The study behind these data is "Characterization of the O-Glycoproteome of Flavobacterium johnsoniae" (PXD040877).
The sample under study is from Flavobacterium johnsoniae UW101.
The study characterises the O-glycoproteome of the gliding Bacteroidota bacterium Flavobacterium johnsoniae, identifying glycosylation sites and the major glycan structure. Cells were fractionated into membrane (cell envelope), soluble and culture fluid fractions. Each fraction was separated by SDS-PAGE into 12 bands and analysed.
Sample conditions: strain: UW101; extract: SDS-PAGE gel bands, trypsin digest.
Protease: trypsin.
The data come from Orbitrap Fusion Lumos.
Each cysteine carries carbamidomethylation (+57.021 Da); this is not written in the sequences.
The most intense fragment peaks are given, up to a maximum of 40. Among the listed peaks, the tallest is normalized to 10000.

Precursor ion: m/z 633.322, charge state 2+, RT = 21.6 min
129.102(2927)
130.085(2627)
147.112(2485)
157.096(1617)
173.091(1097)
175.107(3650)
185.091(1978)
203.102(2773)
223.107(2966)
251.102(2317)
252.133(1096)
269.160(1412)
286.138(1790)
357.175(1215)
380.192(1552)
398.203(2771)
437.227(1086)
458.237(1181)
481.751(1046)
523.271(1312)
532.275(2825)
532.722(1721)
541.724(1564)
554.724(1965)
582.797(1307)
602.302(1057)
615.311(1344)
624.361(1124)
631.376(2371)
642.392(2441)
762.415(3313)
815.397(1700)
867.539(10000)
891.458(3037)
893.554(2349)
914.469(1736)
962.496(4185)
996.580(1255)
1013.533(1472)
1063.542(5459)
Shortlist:
#1 TTTAEMKENIK: 0.99
Bond coverage: 7 of 10
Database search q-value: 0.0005
Protein match: histidine kinase (Fjoh_3936, A5FCX0)
Protein positions: 605-615
Species: Flavobacterium johnsoniae
Residues whose order the peaks leave open: K7-I10
Fragment matches: 1063.542 = y9, 962.496 = y8, 175.107 = a2, 762.415 = y6, 891.458 = y7, 129.102 = y1-H2O, 532.275 = y9(2+), 203.102 = b2, 130.085 = y1-NH3, 147.112 = y1, 631.376 = y5, 185.091 = b2-H2O, 286.138 = b3-H2O, 523.271 = y9-H2O(2+), 582.797 = y10(2+), 357.175 = b4-H2O, 173.091 = internal TA, 437.227 = y7-H2O(2+), 481.751 = y8(2+)
Another precursor seems to contribute: SYVVNKDEGPR (2+, m/z 632.32): 251.102 = b2, 458.237 = y4, 815.397 = y7, 914.469 = y8, 1013.533 = y9